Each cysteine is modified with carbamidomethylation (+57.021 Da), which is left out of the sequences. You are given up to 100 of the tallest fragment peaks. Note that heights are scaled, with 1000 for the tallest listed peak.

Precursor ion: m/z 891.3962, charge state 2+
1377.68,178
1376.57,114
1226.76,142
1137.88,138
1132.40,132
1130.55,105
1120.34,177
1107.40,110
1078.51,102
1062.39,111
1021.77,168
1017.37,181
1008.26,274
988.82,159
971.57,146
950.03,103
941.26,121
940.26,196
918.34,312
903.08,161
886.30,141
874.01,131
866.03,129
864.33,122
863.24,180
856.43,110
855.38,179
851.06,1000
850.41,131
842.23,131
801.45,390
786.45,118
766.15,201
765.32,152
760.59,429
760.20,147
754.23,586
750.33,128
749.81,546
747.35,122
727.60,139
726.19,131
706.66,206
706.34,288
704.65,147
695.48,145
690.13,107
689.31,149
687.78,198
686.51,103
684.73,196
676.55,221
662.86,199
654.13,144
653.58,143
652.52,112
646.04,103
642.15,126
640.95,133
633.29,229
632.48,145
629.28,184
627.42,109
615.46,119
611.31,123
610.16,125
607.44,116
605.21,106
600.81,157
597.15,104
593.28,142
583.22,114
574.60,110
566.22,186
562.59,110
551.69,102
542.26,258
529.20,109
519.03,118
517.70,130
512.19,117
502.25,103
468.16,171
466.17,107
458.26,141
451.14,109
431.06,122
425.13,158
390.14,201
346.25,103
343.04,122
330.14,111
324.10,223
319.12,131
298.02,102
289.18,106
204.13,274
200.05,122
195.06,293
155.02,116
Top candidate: HGFTSVMMDGSLEADGK 90%
Elemental formula: C74H116N20O27S2; Cleavages seen: 6 of 16; From protein: Fructose-1,6-bisphosphate aldolase (Tery_4099, Q10XB7); Protein positions: 97-113; Organism: Trichodesmium erythraeum; Neutral mass: 1780.778 Da; Order not shown by the fragments: H1-G2, F3-V6, M8-E13, G16-K17
Assigned peaks: 195.06 is b2, 204.13 is y2, 319.12 is y3, 324.10 is b3-H2O, 390.14 is y4, 425.13 is b4-H2O, 502.25 is a5, 512.19 is b5-H2O, 629.28 is b6, 760.20 is b7, 1132.40 is b11-H2O

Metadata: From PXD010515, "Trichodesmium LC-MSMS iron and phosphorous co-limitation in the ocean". The sample originates from Trichodesmium erythraeum IMS101. Conditions of this sample: strain: IMS101. The protease used was trypsin. What were the spectra measured on? Orbitrap Fusion. Fragment tolerance: 0.5 m/z.